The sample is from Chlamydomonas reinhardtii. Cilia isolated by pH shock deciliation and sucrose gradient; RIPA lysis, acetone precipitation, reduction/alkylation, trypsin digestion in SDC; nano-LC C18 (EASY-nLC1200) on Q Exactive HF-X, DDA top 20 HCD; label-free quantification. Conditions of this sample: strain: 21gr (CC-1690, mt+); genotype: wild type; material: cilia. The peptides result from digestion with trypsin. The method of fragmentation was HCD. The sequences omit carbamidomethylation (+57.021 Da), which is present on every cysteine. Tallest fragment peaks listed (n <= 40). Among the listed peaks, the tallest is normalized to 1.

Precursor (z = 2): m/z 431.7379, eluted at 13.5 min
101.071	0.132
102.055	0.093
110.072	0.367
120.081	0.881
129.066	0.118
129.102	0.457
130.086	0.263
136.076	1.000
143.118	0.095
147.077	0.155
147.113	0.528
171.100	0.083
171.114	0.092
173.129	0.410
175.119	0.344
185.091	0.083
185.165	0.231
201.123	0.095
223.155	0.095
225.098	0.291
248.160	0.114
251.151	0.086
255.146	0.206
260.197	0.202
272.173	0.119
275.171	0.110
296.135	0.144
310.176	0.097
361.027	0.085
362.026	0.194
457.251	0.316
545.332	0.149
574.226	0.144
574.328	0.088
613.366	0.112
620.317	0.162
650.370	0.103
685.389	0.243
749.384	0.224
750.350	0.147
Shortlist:
  LGM[Oxidation]GEVIK	very high, 99%
Chemical formula: C37H67N9O12S
Monoisotopic mass: 861.4630 Da
Precursor mass error: -2.0 ppm
Bond coverage: 5 of 7
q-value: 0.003
Observed mass: 861.461 Da
Residues the ladder does not order: G4-V6
Ions assigned: Imm-E at 102.06, y1-H2O at 129.10, y1-NH3 at 130.09, a2 at 143.12, y1 at 147.11, b2 at 171.11, y2 at 260.20, y5 at 545.33, y7-CH4SO at 685.39, y7 at 749.38